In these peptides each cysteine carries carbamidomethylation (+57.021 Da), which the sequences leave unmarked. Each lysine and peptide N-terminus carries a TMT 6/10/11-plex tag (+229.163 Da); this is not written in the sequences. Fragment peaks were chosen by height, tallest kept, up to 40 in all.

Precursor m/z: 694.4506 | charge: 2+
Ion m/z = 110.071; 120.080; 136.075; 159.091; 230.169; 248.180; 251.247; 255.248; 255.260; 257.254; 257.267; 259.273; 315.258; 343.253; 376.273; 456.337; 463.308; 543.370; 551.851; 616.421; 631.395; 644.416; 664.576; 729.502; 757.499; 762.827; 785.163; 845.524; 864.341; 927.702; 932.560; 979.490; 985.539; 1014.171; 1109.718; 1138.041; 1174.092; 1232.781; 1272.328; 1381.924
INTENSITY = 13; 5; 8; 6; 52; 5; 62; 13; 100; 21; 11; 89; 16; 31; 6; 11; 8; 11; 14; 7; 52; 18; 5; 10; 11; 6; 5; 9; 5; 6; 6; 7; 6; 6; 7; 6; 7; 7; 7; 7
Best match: LISTLPASK [very strong, 99%]
Modified residues: only the fixed ones
Elemental formula: C58[13C]8H116N12[15N]2O17
Error: +1.0 ppm
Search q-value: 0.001
Neutral mass: 1386.887 Da
Order taken from the database: P6-A7
Annotation: 230.169 [intact tag] | 315.258 [a1] | 343.253 [b1] | 376.273 [y1] | 456.337 [b2] | 463.308 [y2] | 543.370 [b3] | 616.421 [a4] | 631.395 [y4] | 644.416 [b4] | 729.502 [a5] | 757.499 [b5] | 845.524 [y6] | 932.560 [y7]

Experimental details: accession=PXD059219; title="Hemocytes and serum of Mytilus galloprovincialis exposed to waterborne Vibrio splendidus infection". Species of origin: Mytilus galloprovincialis. Recorded for this sample: run type: fraction series; material: hemocytes; tmt mix: 5 control and 5 Vibrio splendidus infected pools; fraction: high pH fraction 8. For digestion, trypsin was used. Measured on LTQ Orbitrap Elite.